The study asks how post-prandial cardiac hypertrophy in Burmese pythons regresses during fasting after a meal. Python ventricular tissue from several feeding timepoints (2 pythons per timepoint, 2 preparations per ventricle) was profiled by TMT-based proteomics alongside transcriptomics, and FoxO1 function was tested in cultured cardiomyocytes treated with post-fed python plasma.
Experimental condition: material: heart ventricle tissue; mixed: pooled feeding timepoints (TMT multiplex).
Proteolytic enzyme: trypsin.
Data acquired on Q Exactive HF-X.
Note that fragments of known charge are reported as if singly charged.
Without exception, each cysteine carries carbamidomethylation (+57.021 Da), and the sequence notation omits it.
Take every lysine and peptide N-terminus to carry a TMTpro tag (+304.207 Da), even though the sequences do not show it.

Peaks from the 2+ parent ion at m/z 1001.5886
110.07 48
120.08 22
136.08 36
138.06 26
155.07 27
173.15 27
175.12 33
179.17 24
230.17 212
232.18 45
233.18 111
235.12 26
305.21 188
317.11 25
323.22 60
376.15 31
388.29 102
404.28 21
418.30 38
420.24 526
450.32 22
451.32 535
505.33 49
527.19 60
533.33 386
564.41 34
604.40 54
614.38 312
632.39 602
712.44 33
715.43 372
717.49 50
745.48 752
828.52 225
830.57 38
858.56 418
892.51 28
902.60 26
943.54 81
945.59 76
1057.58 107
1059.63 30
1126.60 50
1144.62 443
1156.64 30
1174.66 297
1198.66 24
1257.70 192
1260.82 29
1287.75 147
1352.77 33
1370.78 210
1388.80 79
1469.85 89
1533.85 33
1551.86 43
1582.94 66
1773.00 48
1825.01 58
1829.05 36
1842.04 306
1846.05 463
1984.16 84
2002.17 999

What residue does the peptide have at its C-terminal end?
That is lysine (K).

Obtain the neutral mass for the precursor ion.
2001.163 Da, where the mass equals 2 times (m/z − 1.00728).

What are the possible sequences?
DIVLISNDITYK 0.99

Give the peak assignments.
451.32 y1 | 614.38 y2 | 715.43 y3 | 828.52 y4 | 943.54 y5 | 1057.58 y6 | 1144.62 y7 | 1257.70 y8 | 1370.78 y9 | 1469.85 y10 | 1582.94 y11 | 420.24 b1 | 533.33 b2 | 632.39 b3 | 745.48 b4 | 858.56 b5 | 945.59 b6 | 1059.63 b7 | 1174.66 b8 | 1287.75 b9 | 1388.80 b10 | 1551.86 b11 | 1126.60 y7-H2O | 1352.77 y9-H2O | 1156.64 b8-H2O | 1533.85 b11-H2O | 505.33 a2 | 604.40 a3 | 717.49 a4 | 830.57 a5 | 2002.17 p | 317.11 int SND | 136.08 imm(Y) | 305.21 intact tag

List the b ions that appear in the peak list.
b1, b2, b3, b4, b5, b6, b7, b8, b9, b10 and b11.